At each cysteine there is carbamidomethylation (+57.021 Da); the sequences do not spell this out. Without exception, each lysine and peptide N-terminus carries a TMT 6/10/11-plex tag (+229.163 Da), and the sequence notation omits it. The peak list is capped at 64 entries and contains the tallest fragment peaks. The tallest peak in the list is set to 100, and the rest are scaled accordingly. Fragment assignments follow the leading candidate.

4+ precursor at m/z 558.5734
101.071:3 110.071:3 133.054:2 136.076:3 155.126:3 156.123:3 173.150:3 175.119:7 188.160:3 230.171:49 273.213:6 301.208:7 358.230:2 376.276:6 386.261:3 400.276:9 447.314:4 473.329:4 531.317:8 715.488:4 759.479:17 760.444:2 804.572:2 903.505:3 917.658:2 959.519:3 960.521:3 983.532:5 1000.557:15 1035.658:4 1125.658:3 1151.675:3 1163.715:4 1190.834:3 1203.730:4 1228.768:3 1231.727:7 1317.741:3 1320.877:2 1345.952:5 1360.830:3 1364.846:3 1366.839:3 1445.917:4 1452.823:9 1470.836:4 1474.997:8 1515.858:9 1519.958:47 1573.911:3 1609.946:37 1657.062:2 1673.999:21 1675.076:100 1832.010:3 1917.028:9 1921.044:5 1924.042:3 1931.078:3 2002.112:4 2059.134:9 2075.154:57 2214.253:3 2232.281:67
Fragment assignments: y1+ 175.12, y5+ 903.51, y6+ 1000.56, y11+ 1832.01, y12+ 1931.08, b1+ 301.21, b2+ 400.28, b3+ 531.32, b7+ 1231.73, y6-NH3+ 983.53, a1+ 273.21, a7+ 1203.73, Imm-Q 101.07, tag ion 230.17
Best match: AVMQSQKPPKNCR - 90%
Elemental formula: C87[13C]12H170N25[15N]3O25S2 | Theoretical neutral mass: 2230.2647 Da | Error: -0.1 ppm | Share of listed intensity explained: 20% | Backbone bonds with an ion: 6 of 12 | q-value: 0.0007 | From protein: Structural maintenance of chromosomes protein 6 (SMC6, Q96SB8) | Protein positions: 622-634 | Protein's organism: Homo sapiens | Order not shown by the fragments: Q4-K7, P9-C12

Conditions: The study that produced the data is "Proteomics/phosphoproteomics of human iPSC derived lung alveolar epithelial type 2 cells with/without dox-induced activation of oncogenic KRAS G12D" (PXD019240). The sample was sourced from Homo sapiens. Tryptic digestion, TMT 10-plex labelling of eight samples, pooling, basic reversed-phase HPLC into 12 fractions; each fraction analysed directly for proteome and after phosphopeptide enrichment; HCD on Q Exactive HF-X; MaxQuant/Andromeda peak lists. The sample was digested using trypsin. Instrument for these spectra: Q Exactive HF-X. Fragment peaks have been charge-reduced to 1+ wherever their charge could be determined.